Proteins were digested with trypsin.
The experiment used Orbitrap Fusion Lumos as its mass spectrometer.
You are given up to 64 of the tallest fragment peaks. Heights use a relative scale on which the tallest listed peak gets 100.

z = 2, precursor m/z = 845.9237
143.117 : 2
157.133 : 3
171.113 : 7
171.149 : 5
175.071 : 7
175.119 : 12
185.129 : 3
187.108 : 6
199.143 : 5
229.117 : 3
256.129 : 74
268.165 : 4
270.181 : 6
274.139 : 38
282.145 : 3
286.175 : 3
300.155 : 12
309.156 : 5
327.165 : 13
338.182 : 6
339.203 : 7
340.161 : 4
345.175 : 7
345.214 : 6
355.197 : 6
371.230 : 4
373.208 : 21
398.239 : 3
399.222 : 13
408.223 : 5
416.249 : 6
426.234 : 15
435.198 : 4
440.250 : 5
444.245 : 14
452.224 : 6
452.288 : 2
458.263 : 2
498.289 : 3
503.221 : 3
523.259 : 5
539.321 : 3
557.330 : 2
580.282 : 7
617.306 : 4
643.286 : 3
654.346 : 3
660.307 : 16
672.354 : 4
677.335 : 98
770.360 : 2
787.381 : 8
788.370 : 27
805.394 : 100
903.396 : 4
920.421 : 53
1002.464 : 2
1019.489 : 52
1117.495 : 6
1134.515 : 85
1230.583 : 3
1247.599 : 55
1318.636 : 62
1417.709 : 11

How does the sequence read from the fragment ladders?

The 2+ precursor at m/z 845.9237 corresponds to a neutral mass of 1689.833 Da.

The y ions, taken from the C-terminus, build up from water plus a proton (19.018):
y1 175.119: +156.101 = R
y2 338.182: +163.063 = Y
y3 452.224: +114.042 = N
y4 523.259: +71.035 = A
y5 580.282: +57.023 = G
y6 677.335: +97.053 = P
y7 805.394: +128.059 = Q
y8 920.421: +115.027 = D
y9 1019.489: +99.068 = V
y10 1134.515: +115.026 = D
y11 1247.599: +113.084 = L/I
y12 1318.636: +71.037 = A
y13 1417.709: +99.073 = V
Gap between the last y ion and the whole peptide (MH+): 273.13 = tentatively C(+57.02) + L/I, or S + W, order unknown

b series, N-terminal end first, starting from the mass of a proton (1.007):
b2 175.071: +174.064 = tentatively S + S
b3 274.139: +99.068 = V
b4 373.208: +99.069 = V
b5 444.245: +71.037 = A
b6 557.330: +113.085 = L/I
b7 672.354: +115.024 = D

Sequence with mass gaps: (174.064 Da)VVALDVDQPGANYR. Each L may be isoleucine.

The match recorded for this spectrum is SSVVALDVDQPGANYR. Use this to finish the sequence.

174.064 Da is SS, whose residues add up to 174.064.
Peptide mass: 1689.832 Da (calculated).

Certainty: high, 99%
Identified fragments:
mz,ion
175.119,y1
338.182,y2
452.224,y3
523.259,y4
580.282,y5
677.335,y6
805.394,y7
920.421,y8
1019.489,y9
1134.515,y10
1247.599,y11
1318.636,y12
1417.709,y13
175.071,b2
274.139,b3
373.208,b4
444.245,b5
557.330,b6
672.354,b7
435.198,y3-NH3
660.307,y6-NH3
788.370,y7-NH3
903.396,y8-NH3
1002.464,y9-NH3
1117.495,y10-NH3
1230.583,y11-NH3
256.129,b3-H2O
355.197,b4-H2O
426.234,b5-H2O
539.321,b6-H2O
654.346,b7-H2O
345.214,a4
416.249,a5
143.117,internal VA-CO
157.133,internal AL-CO
171.113,internal VA
171.149,internal VV-CO
185.129,internal AL
187.108,internal SV
199.143,internal VV
229.117,internal LD
268.165,internal SVV-H2O
270.181,internal VVA
286.175,internal SVV
300.155,internal ALD
340.161,internal PGAN
399.222,internal VALD
503.221,internal PGANY